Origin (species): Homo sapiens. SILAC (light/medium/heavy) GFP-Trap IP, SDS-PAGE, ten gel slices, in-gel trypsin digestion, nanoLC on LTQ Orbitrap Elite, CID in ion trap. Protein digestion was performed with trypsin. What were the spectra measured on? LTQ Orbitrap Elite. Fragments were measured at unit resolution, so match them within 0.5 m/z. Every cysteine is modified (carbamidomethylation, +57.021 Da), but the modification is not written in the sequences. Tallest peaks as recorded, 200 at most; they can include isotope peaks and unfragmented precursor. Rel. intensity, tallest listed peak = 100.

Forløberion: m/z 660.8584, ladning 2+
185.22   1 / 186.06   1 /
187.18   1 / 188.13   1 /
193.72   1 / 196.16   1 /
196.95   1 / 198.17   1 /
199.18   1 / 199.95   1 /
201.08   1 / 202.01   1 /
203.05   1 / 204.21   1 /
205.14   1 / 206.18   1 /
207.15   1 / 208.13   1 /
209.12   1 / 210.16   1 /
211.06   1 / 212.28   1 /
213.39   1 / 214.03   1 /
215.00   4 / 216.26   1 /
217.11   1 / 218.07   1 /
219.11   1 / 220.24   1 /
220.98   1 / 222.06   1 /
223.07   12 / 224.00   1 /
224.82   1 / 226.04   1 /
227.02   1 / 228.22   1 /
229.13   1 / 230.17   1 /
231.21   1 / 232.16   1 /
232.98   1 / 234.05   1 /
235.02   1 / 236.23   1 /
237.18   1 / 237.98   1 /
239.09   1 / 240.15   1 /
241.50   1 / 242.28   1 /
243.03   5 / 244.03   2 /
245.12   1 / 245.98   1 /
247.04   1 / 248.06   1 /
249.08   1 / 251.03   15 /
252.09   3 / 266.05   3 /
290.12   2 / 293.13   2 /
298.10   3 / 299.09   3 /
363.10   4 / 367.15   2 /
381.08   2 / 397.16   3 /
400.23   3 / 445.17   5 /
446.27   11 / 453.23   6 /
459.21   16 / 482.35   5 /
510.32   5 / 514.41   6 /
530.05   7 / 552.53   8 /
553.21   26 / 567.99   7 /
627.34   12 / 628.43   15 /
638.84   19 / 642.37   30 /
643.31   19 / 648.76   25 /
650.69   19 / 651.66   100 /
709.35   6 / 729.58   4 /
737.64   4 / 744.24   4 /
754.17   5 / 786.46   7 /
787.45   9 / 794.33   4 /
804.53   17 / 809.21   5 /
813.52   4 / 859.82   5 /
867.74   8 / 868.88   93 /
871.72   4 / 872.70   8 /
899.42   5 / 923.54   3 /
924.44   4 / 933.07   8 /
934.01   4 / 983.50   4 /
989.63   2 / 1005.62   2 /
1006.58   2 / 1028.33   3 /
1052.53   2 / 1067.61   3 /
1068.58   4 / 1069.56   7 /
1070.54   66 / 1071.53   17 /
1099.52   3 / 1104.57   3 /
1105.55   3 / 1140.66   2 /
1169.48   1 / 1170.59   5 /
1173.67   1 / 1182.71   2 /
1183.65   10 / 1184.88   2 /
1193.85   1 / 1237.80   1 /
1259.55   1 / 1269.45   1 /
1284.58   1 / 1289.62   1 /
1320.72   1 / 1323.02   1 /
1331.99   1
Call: HISDSVFLEAAK[Label:2H(4)] (99%)
Modified residues: a SILAC label on K12; Molecular formula: C59H89[2H]4N15O19; Calculated mass: 1319.7023 Da; Mass error: -0.1 ppm; Cleavages seen: 9 of 11; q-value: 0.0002; Source protein: NAD-dependent malic enzyme, mitochondrial (ME2, P23368); Residues: 485-496; Organism: Homo sapiens; Measured neutral mass: 1319.702 Da; Residues the ladder does not order: S5-F7
Peak identities:
ion	m/z
a2	223.07
b2	251.03
b4	453.23
prec-H2O 2+	651.66
b7	786.46
y8	868.88
b8	899.42
y9	983.50
b9	1028.33
y10-H2O	1052.53
y10	1070.54
y10 M+1	1071.53
b10	1099.52
b11	1170.59
y11	1183.65